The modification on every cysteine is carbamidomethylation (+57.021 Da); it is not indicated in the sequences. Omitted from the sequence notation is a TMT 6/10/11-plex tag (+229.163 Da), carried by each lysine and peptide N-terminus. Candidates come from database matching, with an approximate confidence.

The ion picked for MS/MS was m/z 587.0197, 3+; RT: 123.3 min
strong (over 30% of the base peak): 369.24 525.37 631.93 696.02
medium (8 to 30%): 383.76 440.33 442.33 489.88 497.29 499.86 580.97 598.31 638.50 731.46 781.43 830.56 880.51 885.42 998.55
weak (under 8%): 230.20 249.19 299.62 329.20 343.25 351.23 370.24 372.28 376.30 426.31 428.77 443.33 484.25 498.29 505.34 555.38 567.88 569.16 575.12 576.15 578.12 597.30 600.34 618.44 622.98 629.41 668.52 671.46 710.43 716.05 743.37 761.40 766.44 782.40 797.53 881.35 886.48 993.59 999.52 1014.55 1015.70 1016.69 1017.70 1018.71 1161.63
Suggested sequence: LASQHLVAILDPPR [very high]
Modified residues: only the fixed ones; Formula: C77[13C]4H136N21[15N]O21; Monoisotopic mass: 1758.0355 Da; Precursor mass error: +1.0 ppm; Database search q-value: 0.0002; Source protein: tRNA (uracil-5-)-methyltransferase homolog A (TRMT2A, Q8IZ69)
Peak assignments:
- b1, 343.25
- y3-H2O, 351.23
- y3, 369.24
- y3 M+1, 370.24
- b5^2, 383.76
- b6^2, 440.33
- y4, 484.25
- b7^2, 489.88
- y9^2, 497.29
- b8^2, 525.37
- precursor-H2O^3, 580.97
- y5, 597.30
- b4, 629.41
- b10^2, 638.50
- b11^2, 696.02
- y6, 710.43
- b5, 766.44
- y7, 781.43
- y7 M+1, 782.40
- y8, 880.51
- y8 M+1, 881.35
- y9, 993.59

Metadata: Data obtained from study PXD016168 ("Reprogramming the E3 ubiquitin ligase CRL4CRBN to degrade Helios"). Sample: Homo sapiens. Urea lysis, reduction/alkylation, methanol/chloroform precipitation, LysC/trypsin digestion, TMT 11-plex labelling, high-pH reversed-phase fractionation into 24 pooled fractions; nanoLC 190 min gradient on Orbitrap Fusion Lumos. Sample conditions: run type: fraction series; strain: Jurkat; material: cells; health: T-cell acute lymphoblastic leukemia cell line; time: 4 hours; tmt channels: vehicle (DMSO) x3, ALV1 1 µM, ALV2 1 µM; fraction: 1. Enzymatic digestion was performed using trypsin. Note that the data were acquired on Orbitrap Fusion Lumos with CID fragmentation. The fragment scans are low resolution (about ±0.5 m/z).